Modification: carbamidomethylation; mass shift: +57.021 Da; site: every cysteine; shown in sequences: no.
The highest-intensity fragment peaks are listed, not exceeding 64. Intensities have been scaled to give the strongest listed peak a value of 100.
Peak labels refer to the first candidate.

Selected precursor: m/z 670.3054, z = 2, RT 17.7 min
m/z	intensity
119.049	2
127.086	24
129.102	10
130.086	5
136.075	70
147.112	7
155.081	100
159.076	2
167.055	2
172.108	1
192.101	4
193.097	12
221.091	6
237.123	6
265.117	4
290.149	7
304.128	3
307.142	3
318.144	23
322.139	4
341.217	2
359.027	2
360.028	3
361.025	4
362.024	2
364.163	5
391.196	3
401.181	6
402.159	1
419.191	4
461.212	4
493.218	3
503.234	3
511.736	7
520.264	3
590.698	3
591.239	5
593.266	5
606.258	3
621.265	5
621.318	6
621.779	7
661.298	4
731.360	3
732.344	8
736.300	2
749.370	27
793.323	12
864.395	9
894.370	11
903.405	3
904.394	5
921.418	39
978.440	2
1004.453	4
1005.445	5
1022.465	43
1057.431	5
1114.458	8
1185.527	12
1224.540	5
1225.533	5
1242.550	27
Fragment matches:
- a2, 127.086
- y1-H2O, 129.102
- y1-NH3, 130.086
- imm(Y), 136.075
- y1, 147.112
- b2, 155.081
- int(TG), 159.076
- int(GY-CO), 193.097
- int(GY), 221.091
- int(YT-CO), 237.123
- int(YT), 265.117
- a3, 290.149
- int(GYT-H2O), 304.128
- y2, 307.142
- b3, 318.144
- int(GYT), 322.139
- y3, 364.163
- a4, 391.196
- b4-H2O, 401.181
- int(TGDQ), 402.159
- b4, 419.191
- y8++, 461.212
- y4-NH3, 503.234
- y9++, 511.736
- y4, 520.264
- b6, 591.239
- y10++, 593.266
- y11++, 621.779
- parent-H2O++, 661.298
- y6-H2O, 731.360
- y6-NH3, 732.344
- y6, 749.370
- y7, 864.395
- y8-H2O, 903.405
- y8-NH3, 904.394
- y8, 921.418
- y9-H2O, 1004.453
- y9-NH3, 1005.445
- y9, 1022.465
- y10, 1185.527
- y11-H2O, 1224.540
- y11-NH3, 1225.533
- y11, 1242.550
Putative IDs:
- PGYTGDQTRGCK (prob. 0.99)
Matched intensity: 87% | Bonds covered: 10 of 11 | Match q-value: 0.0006 | From protein: Thrombospondin-4 (THBS4, F7E0P3) | Position in protein: 408-419 | Measured neutral mass: 1338.596 Da

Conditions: The sample comes from Equus caballus. Synovial fluid treated with hyaluronidase and filtered; native or ProteoMiner-depleted; trypsin (plus Lys-C for depleted) digestion; nanoLC Q Exactive, 60, 90 or 120 min gradients. Experimental condition: material: synovial fluid; extract: ProteoMiner depleted. Peptides were generated by digestion with trypsin. The mass spectrometer was Q Exactive.